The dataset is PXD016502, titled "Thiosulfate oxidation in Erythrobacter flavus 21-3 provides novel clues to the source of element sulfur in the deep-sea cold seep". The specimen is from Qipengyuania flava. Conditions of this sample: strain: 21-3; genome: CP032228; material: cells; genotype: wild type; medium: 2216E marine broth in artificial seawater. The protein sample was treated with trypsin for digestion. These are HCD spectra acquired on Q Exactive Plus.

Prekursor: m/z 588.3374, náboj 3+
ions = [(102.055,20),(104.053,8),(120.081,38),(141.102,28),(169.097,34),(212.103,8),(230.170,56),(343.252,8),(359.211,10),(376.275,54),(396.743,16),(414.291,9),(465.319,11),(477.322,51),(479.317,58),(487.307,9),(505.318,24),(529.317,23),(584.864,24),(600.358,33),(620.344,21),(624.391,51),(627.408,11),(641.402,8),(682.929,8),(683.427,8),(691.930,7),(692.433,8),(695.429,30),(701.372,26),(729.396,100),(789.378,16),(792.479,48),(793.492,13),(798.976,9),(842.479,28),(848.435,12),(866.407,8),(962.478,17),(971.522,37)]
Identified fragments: 102.055 Imm-E; 120.081 Imm-F; 141.102 internal-PA-CO; 169.097 internal-PA; 230.170 whole tag; 359.211 b1+; 376.275 y1+; 396.743 y5++; 477.322 y2+; 529.317 b3+; 600.358 b4+; 624.391 y3+; 695.429 y4+; 729.396 b5+; 792.479 y5+; 842.479 b6+; 971.522 b7+
Peptide: [+229.1629]-EGLAELEPAFTK[+229.1629]
How sure: confident
Mods: a TMT 6/10/11-plex tag on the N-terminus and a TMT 6/10/11-plex tag on K12 | Chemical formula: C75[13C]8H133N15[15N]2O24 | Bond coverage: 10 of 11 | Precursor neutral mass: 1761.990 Da